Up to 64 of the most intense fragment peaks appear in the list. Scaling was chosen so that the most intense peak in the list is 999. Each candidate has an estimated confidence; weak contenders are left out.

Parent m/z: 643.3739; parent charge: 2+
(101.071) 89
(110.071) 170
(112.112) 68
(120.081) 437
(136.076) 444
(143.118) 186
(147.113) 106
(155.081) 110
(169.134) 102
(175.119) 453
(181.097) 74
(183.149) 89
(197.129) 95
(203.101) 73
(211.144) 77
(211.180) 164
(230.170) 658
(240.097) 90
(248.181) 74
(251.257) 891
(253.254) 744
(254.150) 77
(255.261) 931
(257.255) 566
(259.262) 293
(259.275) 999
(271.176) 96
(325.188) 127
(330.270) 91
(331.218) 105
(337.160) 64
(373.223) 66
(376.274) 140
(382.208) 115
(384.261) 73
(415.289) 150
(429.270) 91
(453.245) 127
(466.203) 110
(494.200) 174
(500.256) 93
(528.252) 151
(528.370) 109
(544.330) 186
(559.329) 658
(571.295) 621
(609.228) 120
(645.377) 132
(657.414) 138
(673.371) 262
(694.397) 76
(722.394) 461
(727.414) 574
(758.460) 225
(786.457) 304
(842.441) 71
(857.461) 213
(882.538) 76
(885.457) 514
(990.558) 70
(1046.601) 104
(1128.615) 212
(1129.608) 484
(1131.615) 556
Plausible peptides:
- [TMT6plex]-TLDYYLLR - very high
Modified residues: a TMT 6/10/11-plex tag on the N-terminus | Formula: C58[13C]4H97N12[15N]O16 | Theoretical neutral mass: 1284.7281 Da | Mass error: +4.0 ppm | Explained intensity: 27% | Backbone bonds with an ion: 6 of 7 | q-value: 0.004 | Protein's organism: Mytilus galloprovincialis | Stretches of unproven order: none
Fragment matches: 175.119 y1 | 727.414 y5 | 842.441 y6 | 331.218 b1 | 559.329 b3 | 722.394 b4 | 885.457 b5 | 271.176 y2-NH3 | 384.261 y3-NH3 | 694.397 a4 | 857.461 a5 | 136.076 imm. Y | 230.170 whole tag

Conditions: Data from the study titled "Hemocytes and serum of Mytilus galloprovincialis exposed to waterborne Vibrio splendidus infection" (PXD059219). The material is from Mytilus galloprovincialis. Sample details: run type: fraction series; material: hemocytes; tmt mix: 5 control and 5 Vibrio splendidus infected pools; fraction: high pH fraction 6. Proteins were subjected to digestion with trypsin. The measurements were made on LTQ Orbitrap Elite.